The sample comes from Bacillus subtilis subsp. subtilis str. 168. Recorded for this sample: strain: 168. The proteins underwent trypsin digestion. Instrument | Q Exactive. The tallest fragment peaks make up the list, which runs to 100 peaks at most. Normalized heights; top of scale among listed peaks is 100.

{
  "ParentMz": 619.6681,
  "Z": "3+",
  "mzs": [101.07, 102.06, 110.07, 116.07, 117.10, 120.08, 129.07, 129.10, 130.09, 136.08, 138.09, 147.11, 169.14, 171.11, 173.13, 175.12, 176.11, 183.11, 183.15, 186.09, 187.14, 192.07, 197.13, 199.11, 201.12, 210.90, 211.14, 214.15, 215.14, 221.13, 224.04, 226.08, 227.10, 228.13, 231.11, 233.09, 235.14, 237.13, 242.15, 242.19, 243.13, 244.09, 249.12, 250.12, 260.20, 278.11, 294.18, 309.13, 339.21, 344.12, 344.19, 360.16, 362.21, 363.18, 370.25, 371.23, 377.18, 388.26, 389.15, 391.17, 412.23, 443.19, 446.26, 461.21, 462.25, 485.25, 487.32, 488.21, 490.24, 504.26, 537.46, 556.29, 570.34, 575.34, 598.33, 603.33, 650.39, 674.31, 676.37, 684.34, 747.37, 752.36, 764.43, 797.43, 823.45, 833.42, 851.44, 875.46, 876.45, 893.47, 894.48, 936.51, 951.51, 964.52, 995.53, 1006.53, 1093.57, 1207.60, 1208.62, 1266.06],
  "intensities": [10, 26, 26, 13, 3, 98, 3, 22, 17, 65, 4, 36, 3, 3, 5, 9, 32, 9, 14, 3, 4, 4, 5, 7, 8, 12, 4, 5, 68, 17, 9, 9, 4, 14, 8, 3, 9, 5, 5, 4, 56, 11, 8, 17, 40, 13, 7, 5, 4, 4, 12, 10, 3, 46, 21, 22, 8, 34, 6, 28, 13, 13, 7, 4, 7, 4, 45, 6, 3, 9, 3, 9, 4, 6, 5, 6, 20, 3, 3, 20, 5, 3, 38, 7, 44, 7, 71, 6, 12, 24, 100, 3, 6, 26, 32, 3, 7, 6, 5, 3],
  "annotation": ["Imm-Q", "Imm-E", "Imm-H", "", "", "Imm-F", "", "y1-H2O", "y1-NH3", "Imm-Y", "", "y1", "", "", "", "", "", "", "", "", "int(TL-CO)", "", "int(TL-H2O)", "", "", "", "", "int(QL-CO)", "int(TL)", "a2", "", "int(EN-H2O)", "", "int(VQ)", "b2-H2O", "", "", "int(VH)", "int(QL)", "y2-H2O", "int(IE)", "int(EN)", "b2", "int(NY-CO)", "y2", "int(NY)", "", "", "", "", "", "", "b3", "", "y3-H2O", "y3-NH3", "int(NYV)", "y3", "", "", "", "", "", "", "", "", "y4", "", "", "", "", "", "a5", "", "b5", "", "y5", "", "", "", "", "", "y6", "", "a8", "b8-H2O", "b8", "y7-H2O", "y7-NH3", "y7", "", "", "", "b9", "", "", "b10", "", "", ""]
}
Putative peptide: FTLVHN(-17.03)GVIENYVQLK (moderate, 70%)